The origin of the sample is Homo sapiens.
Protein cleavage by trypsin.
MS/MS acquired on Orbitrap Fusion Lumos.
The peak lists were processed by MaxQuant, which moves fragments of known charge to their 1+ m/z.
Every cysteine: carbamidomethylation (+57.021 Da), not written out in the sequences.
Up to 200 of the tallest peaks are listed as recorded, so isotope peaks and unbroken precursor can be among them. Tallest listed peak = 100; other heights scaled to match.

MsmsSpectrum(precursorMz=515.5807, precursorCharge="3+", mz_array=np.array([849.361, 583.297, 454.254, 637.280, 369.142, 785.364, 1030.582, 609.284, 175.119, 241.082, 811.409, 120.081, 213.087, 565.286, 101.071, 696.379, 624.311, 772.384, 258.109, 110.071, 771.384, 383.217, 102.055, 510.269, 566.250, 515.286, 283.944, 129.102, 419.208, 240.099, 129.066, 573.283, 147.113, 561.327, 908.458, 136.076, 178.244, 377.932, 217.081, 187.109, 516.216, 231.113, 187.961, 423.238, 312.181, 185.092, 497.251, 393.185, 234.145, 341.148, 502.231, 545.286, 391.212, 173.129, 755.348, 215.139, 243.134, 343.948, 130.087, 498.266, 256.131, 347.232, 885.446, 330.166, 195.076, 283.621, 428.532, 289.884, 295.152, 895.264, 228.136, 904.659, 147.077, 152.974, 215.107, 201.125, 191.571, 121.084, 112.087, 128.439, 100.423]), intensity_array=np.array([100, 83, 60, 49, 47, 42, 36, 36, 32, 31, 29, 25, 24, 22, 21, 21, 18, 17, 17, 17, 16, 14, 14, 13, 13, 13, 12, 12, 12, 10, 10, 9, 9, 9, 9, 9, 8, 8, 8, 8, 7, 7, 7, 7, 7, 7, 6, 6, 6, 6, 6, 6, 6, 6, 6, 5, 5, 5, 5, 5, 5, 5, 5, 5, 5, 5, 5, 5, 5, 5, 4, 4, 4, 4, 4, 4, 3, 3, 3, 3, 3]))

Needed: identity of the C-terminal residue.
Arginine (R)

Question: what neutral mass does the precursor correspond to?
1543.720 Da, found by subtracting 1.00728 from the m/z and multiplying the difference by 3.

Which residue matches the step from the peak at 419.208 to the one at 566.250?
The spacing comes out at 147.042. That corresponds to methionine (M) with oxidation, residue mass 147.035.

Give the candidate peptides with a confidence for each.
DRFM[+15.9949]APDIEAAHR
Certainty: secure, 99%

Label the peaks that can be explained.
immonium E (102.055), immonium H (110.071), immonium R-NH3 (112.087), immonium F (120.081), immonium F M+1 (121.084), y1 (175.119), internal-PD-CO (185.092), internal-PD (213.087), internal-IE-CO (215.139), internal-IE (243.134), b4^2+ (283.621), y2-NH3 (295.152), y2 (312.181), y3 (383.217), a3 (391.212), b3 (419.208), y4 (454.254), y5-H2O (565.286), b4 (566.250), b5-CH4SO (573.283), y5 (583.297), a5 (609.284), b5 (637.280), y6 (696.379), b7-CH4SO (785.364), y7 (811.409), b7 (849.361), y8 (908.458)

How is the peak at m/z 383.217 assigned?
Ion y3 is the peak at m/z 383.217: the last 3 residues (AHR), charge 1+.

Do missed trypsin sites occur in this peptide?
1 in total, after R2.

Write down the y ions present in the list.
y1, y2, y3, y4, y5, y6, y7 and y8.

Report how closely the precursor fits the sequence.
The theoretical m/z is 515.5807, which gives an error of +0.1 ppm.